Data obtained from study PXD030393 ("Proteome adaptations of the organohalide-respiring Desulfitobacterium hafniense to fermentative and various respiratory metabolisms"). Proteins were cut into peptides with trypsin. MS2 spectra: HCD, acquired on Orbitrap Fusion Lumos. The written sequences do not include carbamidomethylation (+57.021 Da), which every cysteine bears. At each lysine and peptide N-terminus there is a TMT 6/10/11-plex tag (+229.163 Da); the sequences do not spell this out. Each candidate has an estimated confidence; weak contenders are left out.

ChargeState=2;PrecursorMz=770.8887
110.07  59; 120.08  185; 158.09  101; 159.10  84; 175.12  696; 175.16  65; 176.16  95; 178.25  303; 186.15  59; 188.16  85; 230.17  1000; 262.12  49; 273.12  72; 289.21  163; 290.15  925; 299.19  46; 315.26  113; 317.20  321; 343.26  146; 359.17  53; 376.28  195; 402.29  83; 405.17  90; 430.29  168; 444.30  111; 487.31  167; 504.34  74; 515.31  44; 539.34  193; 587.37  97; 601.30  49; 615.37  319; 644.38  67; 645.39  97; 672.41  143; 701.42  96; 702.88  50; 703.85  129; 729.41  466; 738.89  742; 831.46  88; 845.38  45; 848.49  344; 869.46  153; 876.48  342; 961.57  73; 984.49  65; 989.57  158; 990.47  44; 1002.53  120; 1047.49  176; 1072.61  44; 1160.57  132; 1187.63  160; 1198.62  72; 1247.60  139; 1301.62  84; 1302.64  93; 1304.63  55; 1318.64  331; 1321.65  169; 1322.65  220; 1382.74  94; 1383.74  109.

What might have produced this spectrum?
SLGQNFLM(ox)DDR
Assignment confidence: very strong

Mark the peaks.
y1 +R at 175.12, y2 +D at 290.15, y3 +D at 405.17, b1 +S at 317.20, b2 +L at 430.29, b3 +G at 487.31, b4 +Q at 615.37, b5 +N at 729.41, b6 +F at 876.48, b7 +L at 989.57, y1-NH3 at 158.09, y2-NH3 at 273.12, y5-CH4SO at 601.30, y8-CH4SO at 990.47, y9-CH4SO at 1047.49, y10-CH4SO at 1160.57, b8-CH4SO at 1072.61, b9-CH4SO at 1187.63, a1 at 289.21, a2 at 402.29, a4 at 587.37, a5 at 701.42, a6 at 848.49, a7 at 961.57, precursor-CH4SO^2 at 738.89, immonium F at 120.08, intact tag at 230.17

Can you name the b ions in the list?
b1, b2, b3, b4, b5, b6 and b7.

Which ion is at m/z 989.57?
m/z 989.57 is assigned as b7, that is, the first 7 residues (SLGQNFL), charge 1+.